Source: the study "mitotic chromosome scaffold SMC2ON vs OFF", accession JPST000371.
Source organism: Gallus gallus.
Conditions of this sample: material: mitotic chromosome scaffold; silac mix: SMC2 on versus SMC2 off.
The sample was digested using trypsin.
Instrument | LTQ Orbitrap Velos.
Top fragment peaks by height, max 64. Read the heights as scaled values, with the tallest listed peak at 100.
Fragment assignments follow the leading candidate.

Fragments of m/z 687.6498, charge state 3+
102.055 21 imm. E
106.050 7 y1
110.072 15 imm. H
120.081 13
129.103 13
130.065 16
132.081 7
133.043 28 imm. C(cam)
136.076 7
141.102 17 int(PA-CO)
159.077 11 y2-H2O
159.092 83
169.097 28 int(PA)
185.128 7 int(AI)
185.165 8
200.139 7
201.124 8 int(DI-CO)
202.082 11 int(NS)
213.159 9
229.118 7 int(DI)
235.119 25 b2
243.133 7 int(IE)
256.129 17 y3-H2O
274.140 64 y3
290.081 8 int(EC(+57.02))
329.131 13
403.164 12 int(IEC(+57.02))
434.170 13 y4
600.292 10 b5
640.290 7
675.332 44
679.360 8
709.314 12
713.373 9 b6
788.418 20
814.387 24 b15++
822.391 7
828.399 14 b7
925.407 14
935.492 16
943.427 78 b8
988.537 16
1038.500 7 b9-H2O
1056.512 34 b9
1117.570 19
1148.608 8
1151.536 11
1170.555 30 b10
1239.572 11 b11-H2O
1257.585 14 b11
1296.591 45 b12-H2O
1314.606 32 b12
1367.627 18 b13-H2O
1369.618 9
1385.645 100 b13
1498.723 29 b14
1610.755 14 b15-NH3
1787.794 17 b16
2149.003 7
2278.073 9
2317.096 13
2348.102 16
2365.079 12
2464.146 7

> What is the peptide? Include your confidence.
HPHDIIDDINSGAIEC(+57.02)PAS
Probability correct: 99%

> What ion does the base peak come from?
The m/z 1385.645 peak is b13, meaning the first 13 residues (HPHDIIDDINSGA), charge 1+.